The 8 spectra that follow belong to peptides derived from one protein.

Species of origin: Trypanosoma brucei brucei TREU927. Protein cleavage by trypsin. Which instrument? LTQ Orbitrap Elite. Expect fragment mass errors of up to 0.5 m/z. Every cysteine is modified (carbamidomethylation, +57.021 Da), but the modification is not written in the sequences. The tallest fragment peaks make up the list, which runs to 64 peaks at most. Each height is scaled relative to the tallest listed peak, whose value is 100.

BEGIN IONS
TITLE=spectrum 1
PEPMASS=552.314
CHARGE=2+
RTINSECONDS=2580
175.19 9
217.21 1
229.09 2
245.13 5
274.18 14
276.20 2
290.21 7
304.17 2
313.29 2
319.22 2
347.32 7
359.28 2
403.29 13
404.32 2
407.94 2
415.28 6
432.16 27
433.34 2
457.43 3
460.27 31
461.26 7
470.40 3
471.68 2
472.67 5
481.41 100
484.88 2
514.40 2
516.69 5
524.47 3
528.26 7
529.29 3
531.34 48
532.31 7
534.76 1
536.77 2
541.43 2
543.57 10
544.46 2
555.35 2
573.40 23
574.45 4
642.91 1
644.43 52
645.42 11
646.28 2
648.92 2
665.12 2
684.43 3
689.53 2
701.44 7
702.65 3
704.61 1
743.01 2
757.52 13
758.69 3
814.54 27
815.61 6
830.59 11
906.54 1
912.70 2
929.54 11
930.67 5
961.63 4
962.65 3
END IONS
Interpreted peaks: y1 +R (175.19), y2 +V (274.18), y3 +E (403.29), y4 +Q (531.34), y5 +L (644.43), y6 +L (757.52), y7 +G (814.54), y8 +F (961.63), y8²⁺ (481.41), b3 +AAF (290.21), b4 +G (347.32), b5 +L (460.27), b6 +L (573.40), b7 +Q (701.44), b8 +E (830.59), b9 +V (929.54), y4-NH3 (514.40), b6-H2O (555.35), b7-NH3 (684.43), precursor-H2O²⁺ (543.57), y3 isotope (404.32), b5 isotope (461.26), y4 isotope (532.31), b6 isotope (574.45), y5 isotope (645.42), y6 isotope (758.69), y7 isotope (815.61), b9 isotope (930.67), y8 isotope (962.65)
Likeliest peptide: AAFGLLQEVR (confidence 99%)

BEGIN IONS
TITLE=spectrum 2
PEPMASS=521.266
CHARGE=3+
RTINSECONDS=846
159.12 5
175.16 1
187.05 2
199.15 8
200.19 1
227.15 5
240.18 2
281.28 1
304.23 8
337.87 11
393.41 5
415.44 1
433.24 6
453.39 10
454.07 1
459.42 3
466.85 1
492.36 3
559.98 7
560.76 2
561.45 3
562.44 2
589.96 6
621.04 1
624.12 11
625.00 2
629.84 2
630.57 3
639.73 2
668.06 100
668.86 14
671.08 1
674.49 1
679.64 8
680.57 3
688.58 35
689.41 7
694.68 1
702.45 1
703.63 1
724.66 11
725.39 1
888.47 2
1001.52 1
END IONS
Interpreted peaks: y2 +ER (304.23), y3 +E (433.24), y4 +K (561.45), y5²⁺ +I (337.87), y8²⁺ +WEE (559.98), y9²⁺ +K (624.12), y10²⁺ +E (688.58), y10³⁺ (459.42), b2 +SV (187.05), b7 (888.47), y6-H2O²⁺ (393.41), y10-H2O²⁺ (679.64), y10-H2O³⁺ (453.39), y4 isotope (562.44)
Likeliest peptide: SVEKWEEIKEER (confidence 99%)

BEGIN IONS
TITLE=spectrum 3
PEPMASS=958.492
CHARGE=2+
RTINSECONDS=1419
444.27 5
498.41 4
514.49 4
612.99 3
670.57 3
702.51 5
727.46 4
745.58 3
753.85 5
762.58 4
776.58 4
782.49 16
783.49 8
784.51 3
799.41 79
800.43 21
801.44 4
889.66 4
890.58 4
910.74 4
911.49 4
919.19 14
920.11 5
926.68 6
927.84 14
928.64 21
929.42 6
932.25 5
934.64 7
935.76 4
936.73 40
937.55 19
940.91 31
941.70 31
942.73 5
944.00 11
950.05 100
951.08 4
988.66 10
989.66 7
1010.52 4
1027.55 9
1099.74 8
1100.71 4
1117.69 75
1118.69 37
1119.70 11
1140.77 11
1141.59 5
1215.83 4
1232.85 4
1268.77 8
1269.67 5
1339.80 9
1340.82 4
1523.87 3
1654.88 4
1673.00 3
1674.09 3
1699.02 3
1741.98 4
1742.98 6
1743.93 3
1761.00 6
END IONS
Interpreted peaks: y7 (776.58), y8 +L (889.66), y9 +V (988.66), y10 +E (1117.69), y11 +D (1232.85), y16 (1673.00), b8 (799.41), b9 +E (928.64), b10 +V (1027.55), b11 +L (1140.77), b12 +Q (1268.77), b13 +A (1339.80), y10-H2O (1099.74), y17-NH3 (1742.98), b8-NH3 (782.49), b9-NH3 (911.49), b10-NH3 (1010.52), b15-H2O (1523.87), a5 (498.41), b8-NH3 isotope (783.49), b8 isotope (800.43), y9 isotope (989.66), y10 isotope (1118.69), b11 isotope (1141.59), b12 isotope (1269.67), b13 isotope (1340.82), y16 isotope (1674.09), y17-NH3 isotope (1743.93)
Likeliest peptide: RSGPQGTDEVLQATTISR (confidence 99%)

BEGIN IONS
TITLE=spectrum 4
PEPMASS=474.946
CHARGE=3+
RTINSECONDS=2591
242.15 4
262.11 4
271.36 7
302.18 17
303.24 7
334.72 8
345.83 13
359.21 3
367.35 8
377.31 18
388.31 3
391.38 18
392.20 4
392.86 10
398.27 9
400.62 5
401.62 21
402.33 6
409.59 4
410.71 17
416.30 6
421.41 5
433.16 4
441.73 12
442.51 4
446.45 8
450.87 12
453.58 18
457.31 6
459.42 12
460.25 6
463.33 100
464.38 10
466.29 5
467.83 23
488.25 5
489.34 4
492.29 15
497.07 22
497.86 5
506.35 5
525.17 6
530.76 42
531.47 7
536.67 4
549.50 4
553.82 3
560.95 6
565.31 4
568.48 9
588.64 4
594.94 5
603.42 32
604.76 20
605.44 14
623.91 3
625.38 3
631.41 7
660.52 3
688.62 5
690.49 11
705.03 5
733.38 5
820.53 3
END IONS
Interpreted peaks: y3 +ALR (359.21), y4 +F (506.35), y5 +P (603.42), y5²⁺ (302.18), y6 +S (690.49), y6²⁺ (345.83), b4 (492.29), b5 +L (605.44), b6 +Q (733.38), b6²⁺ (367.35), b7 +S (820.53), b7²⁺ (410.71), b8²⁺ +P (459.42), b10²⁺ +FA (568.48)
Likeliest peptide: HQLLLQSPFALR (confidence 99%)

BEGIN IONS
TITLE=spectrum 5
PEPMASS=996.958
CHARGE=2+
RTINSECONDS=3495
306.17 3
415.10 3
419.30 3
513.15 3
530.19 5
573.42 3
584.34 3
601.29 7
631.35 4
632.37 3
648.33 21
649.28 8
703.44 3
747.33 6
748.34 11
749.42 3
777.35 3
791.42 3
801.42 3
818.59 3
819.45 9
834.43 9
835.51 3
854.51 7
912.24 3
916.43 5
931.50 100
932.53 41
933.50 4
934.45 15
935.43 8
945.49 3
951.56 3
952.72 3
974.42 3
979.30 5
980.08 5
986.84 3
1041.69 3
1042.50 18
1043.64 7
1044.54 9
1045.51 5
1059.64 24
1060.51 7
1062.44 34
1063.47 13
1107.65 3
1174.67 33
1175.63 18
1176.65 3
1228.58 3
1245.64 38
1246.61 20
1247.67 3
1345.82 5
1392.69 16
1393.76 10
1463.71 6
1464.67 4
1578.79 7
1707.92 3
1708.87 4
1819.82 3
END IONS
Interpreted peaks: y2 +MR (306.17), y3 +I (419.30), y5 +ND (648.33), y6 +V (747.33), y7 +S (834.43), y8 +P (931.50), y9 +Q (1059.64), y10 +D (1174.67), y11 +A (1245.64), y12 +F (1392.69), y13 +A (1463.71), y14 +D (1578.79), y15 +E (1707.92), y15²⁺ (854.51), b3 +WVE (415.10), b4 +D (530.19), b5 +A (601.29), b6 +F (748.34), b7 +A (819.45), b8 +D (934.45), b9 +Q (1062.44), b11 +PS (1246.61), y5-NH3 (631.35), y9-H2O (1041.69), y9-NH3 (1042.50), b7-H2O (801.42), b8-H2O (916.43), b9-H2O (1044.54), a5 (573.42), a7 (791.42), y5 isotope (649.28), b6 isotope (749.42), y7 isotope (835.51), y8 isotope (932.53), b8 isotope (935.43), y9-NH3 isotope (1043.64), y9 isotope (1060.51), b9 isotope (1063.47), y10 isotope (1175.63), b11 isotope (1247.67), y12 isotope (1393.76), y13 isotope (1464.67)
Likeliest peptide: WVEDAFADQPSVNDIMR (confidence 99%)

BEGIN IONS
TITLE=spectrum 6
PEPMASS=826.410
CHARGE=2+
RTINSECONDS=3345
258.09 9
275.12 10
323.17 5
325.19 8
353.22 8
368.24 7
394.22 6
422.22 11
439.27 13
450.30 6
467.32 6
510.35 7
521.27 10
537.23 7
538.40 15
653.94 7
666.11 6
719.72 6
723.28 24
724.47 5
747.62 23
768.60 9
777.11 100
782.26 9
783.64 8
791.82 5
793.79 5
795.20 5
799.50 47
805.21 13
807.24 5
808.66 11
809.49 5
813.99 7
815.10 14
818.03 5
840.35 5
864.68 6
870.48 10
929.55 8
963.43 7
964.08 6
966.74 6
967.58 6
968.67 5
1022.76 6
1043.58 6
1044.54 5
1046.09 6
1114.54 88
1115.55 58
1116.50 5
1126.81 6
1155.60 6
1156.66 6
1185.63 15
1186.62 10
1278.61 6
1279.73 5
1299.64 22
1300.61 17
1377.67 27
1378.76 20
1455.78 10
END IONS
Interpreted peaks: y2 +QK (275.12), y4 +FD (537.23), y6 +GE (723.28), y7 +F (870.48), y9 +PF (1114.54), y10 +A (1185.63), y11 +N (1299.64), y13 +GV (1455.78), y14²⁺ +P (777.11), b4 (353.22), b5 +N (467.32), b6 +A (538.40), b8 +PF (782.26), b9 +F (929.55), b13 (1377.67), y2-NH3 (258.09), b5-NH3 (450.30), b6-NH3 (521.27), a4 (325.19), a5 (439.27), a6 (510.35), y6 isotope (724.47), y10 isotope (1186.62), y11 isotope (1300.61), b13 isotope (1378.76)
Likeliest peptide: VPGVNAPFFGEFDQK (confidence 99%)

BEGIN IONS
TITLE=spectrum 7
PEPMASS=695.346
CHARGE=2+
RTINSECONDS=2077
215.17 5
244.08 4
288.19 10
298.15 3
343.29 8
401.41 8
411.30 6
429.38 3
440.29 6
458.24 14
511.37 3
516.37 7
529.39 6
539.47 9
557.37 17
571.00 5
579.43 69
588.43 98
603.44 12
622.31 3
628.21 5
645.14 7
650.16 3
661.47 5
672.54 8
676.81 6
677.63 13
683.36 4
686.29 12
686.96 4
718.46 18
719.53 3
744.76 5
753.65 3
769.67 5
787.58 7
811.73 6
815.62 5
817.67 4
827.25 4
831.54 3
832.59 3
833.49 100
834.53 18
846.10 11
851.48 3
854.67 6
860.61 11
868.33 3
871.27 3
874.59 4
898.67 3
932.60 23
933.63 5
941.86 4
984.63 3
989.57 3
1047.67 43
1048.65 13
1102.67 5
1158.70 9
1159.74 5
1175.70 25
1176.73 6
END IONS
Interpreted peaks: y2 +LR (288.19), y3 +I (401.41), y4 +D (516.37), y5 +S (603.44), y6 +D (718.46), y7 +D (833.49), y8 +V (932.60), y9 +D (1047.67), y10 +Q (1175.70), y10²⁺ (588.43), b2 +TL (215.17), b3 +Q (343.29), b4 +D (458.24), b5 +V (557.37), b6 +D (672.54), b7 +D (787.58), b8 +S (874.59), b9 +D (989.57), b10 +I (1102.67), y10-NH3 (1158.70), y10-H2O²⁺ (579.43), b4-H2O (440.29), b5-H2O (539.47), a5 (529.39), precursor-H2O²⁺ (686.29), y6 isotope (719.53), y7 isotope (834.53), y8 isotope (933.63), y9 isotope (1048.65), y10-NH3 isotope (1159.74), y10 isotope (1176.73)
Likeliest peptide: TLQDVDDSDILR (confidence 99%)

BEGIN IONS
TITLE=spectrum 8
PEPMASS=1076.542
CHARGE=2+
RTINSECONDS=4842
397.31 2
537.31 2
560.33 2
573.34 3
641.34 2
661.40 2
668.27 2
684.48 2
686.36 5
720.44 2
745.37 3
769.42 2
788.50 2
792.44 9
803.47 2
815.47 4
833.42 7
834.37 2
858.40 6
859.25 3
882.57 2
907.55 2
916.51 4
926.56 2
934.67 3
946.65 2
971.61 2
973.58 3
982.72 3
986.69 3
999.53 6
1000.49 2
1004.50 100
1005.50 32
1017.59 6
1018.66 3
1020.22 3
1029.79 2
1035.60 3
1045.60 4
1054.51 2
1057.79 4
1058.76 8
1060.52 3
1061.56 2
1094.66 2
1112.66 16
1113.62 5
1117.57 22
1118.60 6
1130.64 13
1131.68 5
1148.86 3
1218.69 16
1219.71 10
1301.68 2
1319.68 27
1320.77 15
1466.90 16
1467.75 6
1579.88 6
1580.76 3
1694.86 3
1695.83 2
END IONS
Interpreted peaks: y3 +HIK (397.31), y4 +Y (560.33), y5 +T (661.40), y6 +M (792.44), y7 +D (907.55), y8 +P (1004.50), y9 +I (1117.57), y10 +T (1218.69), y11 +T (1319.68), y12 +F (1466.90), y13 +L (1579.88), y14 +D (1694.86), y17²⁺ +GWT (1020.22), b5 (573.34), b6 +L (686.36), b7 +F (833.42), b9 +TT (1035.60), y11-H2O (1301.68), b6-H2O (668.27), b7-H2O (815.47), b8-H2O (916.51), b9-H2O (1017.59), b10-H2O (1130.64), b7 isotope (834.37), y8 isotope (1005.50), b9-H2O isotope (1018.66), y9 isotope (1118.60), b10-H2O isotope (1131.68), y10 isotope (1219.71), y11 isotope (1320.77), y12 isotope (1467.75), y13 isotope (1580.76), y14 isotope (1695.83)
Likeliest peptide: LGWTDLFTTIPDMTYHIK (confidence 99%)

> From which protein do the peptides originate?
Enoyl-CoA hydratase/isomerase domain-containing protein (Tb11.01.1910, Q383R4).

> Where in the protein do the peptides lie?
VPGVNAPFFGEFDQK (219-233), LGWTDLFTTIPDMTYHIK (486-503), WVEDAFADQPSVNDIMR (551-567), RSGPQGTDEVLQATTISR (706-723), HQLLLQSPFALR (802-813), AAFGLLQEVR (814-823), SVEKWEEIKEER (864-875), TLQDVDDSDILR (917-928).

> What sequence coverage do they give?
114 of 1211 residues covered (9%).